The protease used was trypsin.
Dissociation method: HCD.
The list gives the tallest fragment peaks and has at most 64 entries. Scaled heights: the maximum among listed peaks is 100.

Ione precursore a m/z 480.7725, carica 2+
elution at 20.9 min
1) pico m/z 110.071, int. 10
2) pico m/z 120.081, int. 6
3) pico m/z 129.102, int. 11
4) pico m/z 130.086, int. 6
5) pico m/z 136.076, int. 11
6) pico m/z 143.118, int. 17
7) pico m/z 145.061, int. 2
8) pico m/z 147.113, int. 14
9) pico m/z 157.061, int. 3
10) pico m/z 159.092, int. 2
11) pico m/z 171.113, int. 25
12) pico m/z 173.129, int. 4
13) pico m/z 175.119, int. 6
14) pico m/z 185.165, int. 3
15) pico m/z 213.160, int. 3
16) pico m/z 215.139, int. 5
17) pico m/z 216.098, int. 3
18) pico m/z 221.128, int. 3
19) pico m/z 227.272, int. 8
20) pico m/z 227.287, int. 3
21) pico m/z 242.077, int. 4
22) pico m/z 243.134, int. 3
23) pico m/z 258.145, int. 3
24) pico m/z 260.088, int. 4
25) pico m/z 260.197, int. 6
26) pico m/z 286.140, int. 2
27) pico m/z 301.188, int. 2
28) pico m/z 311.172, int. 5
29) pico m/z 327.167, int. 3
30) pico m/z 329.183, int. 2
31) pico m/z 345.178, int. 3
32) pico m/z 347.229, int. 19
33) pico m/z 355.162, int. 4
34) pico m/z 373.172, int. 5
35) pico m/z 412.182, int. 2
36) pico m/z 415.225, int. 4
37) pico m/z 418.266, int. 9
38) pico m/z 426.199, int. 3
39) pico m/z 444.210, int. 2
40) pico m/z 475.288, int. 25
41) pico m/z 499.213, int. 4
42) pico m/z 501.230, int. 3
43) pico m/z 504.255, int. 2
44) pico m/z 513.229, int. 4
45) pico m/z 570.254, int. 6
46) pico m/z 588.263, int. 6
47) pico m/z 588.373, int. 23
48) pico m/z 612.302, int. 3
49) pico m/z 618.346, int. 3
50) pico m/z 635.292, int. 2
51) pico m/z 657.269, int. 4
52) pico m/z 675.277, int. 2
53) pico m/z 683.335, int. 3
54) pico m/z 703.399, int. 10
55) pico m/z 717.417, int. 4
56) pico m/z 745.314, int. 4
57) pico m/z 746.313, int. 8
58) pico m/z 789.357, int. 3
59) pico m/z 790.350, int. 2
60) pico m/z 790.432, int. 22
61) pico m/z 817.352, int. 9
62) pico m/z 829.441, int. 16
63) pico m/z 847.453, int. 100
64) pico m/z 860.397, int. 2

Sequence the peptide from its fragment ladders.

The uncharged mass of the precursor at m/z 480.7725 (2+) is 959.530 Da.

y series, read from the C-terminus, beginning at water plus a proton (19.018):
y1 147.113: +128.095 = K
y2 260.197: +113.084 = L/I
y3 347.229: +87.032 = S
y4 418.266: +71.037 = A
y5 475.288: +57.022 = G
y6 588.373: +113.085 = L/I
y7 703.399: +115.026 = D
y8 790.432: +87.033 = S
y9 847.453: +57.021 = G
Whole peptide (MH+) minus the last y ion: 113.08 = L/I

b fragments, read from the N-terminus, starting with one proton (1.007):
b2 171.113: +170.106 = a gap that could be A + V, or G + L/I
b3 258.145: +87.032 = S
b4 373.172: +115.027 = D

The peptide in the match is IGSDLGASIK, at 959.529 Da by calculation. The masses do not tell L from I, so that choice is not read from the ladders.

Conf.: 0.99
Labelled peaks: 147.11 -> y1+; 260.20 -> y2+; 347.23 -> y3+; 418.27 -> y4+; 475.29 -> y5+; 588.37 -> y6+; 703.40 -> y7+; 790.43 -> y8+; 847.45 -> y9+; 171.11 -> b2+; 258.15 -> b3+; 373.17 -> b4+; 129.10 -> y1-H2O+; 130.09 -> y1-NH3+; 829.44 -> y9-H2O+; 415.23 -> y9-H2O++; 355.16 -> b4-H2O+; 683.34 -> b8-H2O+; 143.12 -> a2+; 345.18 -> a4+; 145.06 -> internal GS; 216.10 -> internal GAS; 242.08 -> internal GSD-H2O; 260.09 -> internal GSD; 286.14 -> internal DLG; 329.18 -> internal LGAS